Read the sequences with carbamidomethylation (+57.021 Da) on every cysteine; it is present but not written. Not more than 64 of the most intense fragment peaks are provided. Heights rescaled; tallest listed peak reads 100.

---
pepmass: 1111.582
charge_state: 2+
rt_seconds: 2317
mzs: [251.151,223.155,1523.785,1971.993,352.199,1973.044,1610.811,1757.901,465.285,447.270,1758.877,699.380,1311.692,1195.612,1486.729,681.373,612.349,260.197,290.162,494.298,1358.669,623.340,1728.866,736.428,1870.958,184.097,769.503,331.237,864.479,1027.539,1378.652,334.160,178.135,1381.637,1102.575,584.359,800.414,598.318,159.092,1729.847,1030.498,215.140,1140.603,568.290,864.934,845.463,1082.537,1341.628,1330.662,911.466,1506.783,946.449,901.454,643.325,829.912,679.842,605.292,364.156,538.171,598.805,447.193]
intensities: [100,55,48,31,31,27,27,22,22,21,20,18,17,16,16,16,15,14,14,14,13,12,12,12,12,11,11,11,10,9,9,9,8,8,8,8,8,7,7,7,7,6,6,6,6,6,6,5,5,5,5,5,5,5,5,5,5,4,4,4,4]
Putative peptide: HLTIFSPDGNLYQIEYAIK [near certain, 99%]
Matched intensity: 76%
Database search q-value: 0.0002
Neutral mass: 2221.149 Da
Peak labels: 251.15 is b2 | 223.16 is a2 | 1523.79 is y13 | 1971.99 is y17 | 352.20 is b3 | 1610.81 is y14 | 1757.90 is y15 | 465.29 is b4 | 447.27 is b4-H2O | 699.38 is b6 | 1311.69 is y11 | 1195.61 is b11 | 1486.73 is b13 | 681.37 is b6-H2O | 612.35 is b5 | 260.20 is y2 | 494.30 is y4 | 1358.67 is b12 | 623.34 is y5 | 1728.87 is b15 | 736.43 is y6 | 1870.96 is y16 | 331.24 is y3 | 864.48 is y7 | 1027.54 is y8 | 1102.58 is precursor-H2O^2+ | 584.36 is a5 | 800.41 is b14^2+ | 598.32 is b11^2+ | 215.14 is internal-LT | 864.93 is b15^2+ | 1082.54 is b10 | 1341.63 is b12-NH3 | 911.47 is b8 | 946.45 is b16^2+ | 679.84 is b12^2+

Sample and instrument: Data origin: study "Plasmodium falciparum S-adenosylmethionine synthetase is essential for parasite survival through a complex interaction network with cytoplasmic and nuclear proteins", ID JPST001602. Conditions of this sample: organism: Plasmodium falciparum; strain: NF54; extract: streptavidin pull-down of biotinylated proteins; method: nanoLC-MS/MS Orbitrap Exploris 480 DDA positive mode. Protease: trypsin. Method used for fragmentation: HCD.